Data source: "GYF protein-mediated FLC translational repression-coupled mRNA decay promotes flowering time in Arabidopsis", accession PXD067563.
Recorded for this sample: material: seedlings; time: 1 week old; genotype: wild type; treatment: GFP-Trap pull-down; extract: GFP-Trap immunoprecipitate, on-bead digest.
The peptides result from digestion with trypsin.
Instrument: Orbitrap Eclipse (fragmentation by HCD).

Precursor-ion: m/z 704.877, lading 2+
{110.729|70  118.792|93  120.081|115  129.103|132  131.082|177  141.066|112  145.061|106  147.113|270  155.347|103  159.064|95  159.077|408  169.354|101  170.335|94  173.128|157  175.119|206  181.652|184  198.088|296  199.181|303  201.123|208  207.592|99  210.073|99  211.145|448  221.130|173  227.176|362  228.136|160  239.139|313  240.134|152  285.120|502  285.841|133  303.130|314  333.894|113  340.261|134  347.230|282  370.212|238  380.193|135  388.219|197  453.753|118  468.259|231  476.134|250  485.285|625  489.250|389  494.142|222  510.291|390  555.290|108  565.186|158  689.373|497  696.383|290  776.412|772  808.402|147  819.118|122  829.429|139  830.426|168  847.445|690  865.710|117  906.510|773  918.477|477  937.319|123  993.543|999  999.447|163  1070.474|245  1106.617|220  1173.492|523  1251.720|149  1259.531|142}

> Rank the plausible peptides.
ASGSISPLWYSIK (confidence 99%)

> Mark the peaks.
129.103 (y(1)-H2O), 131.082 (a(2)), 141.066 (b(2)-H2O), 147.113 (y(1)), 159.077 (b(2)), 198.088 (b(3)-H2O), 285.120 (b(4)-H2O), 303.130 (b(4)), 347.230 (y(3)), 453.753 (y(7)^2), 510.291 (y(4)), 906.510 (y(7)), 993.543 (y(8)), 1106.617 (y(9))

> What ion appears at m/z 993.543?
m/z 993.543 is due to y(8), that is, the last 8 residues (SPLWYSIK), charge 1+.